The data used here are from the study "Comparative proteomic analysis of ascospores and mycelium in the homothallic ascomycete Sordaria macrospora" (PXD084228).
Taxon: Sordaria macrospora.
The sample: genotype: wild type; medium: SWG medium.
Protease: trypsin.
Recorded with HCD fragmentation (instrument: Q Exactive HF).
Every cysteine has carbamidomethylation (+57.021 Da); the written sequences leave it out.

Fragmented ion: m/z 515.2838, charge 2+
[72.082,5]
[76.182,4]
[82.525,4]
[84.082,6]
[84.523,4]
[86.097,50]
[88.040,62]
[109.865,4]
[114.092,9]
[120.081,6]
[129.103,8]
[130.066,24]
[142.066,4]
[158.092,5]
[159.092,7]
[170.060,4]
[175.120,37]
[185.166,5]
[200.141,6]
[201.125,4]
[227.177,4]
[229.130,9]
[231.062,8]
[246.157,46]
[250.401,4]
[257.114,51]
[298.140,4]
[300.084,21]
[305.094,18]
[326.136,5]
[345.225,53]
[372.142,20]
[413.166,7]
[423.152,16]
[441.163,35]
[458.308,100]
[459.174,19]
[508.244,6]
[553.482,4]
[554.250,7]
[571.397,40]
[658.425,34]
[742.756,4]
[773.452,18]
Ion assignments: 175.120 [y1]; 246.157 [y2]; 345.225 [y3]; 458.308 [y4]; 571.397 [y5]; 658.425 [y6]; 773.452 [y7]; 257.114 [b2]; 372.142 [b3]; 459.174 [b4]; 158.092 [y1-NH3]; 229.130 [y2-NH3]; 441.163 [b4-H2O]; 554.250 [b5-H2O]; 114.092 [a1]; 201.125 [int. SL]; 227.177 [int. LL]; 231.062 [int. DD]; 72.082 [imm. V]; 86.097 [imm. L/I]; 88.040 [imm. D]
Call: [+27.9949]-IDDSLLVAR [90%]
Modifications: formylation on the N-terminus | Molecular formula: C44H76N12O16 | Theoretical neutral mass: 1028.5502 Da | Precursor mass error: +2.7 ppm | Intensity explained: 78% | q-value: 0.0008 | Protein's organism: Sordaria macrospora | Observed mass: 1028.553 Da | Stretches of unproven order: I1-D2